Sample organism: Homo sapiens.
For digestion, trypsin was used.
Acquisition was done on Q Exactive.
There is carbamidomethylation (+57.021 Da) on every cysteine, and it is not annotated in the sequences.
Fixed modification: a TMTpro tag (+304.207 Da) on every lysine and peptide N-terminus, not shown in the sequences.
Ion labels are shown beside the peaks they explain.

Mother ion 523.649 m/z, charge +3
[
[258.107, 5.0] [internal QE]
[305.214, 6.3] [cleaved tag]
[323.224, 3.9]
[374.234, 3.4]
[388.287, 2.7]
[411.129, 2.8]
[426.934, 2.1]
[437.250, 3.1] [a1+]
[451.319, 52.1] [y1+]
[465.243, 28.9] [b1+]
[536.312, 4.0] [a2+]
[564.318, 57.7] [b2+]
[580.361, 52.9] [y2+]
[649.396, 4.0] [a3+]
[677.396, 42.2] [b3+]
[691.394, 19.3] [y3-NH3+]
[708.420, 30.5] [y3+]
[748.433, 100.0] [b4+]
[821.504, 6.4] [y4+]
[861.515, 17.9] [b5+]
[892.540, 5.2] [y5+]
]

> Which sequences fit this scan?
- CVIALQEK, 99%

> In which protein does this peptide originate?
Catenin alpha-1 (CTNNA1, P35221), residues 526 to 533.

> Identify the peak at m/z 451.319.
At m/z 451.319 the ion is y1+, which denotes the last residue (K), charge 1+.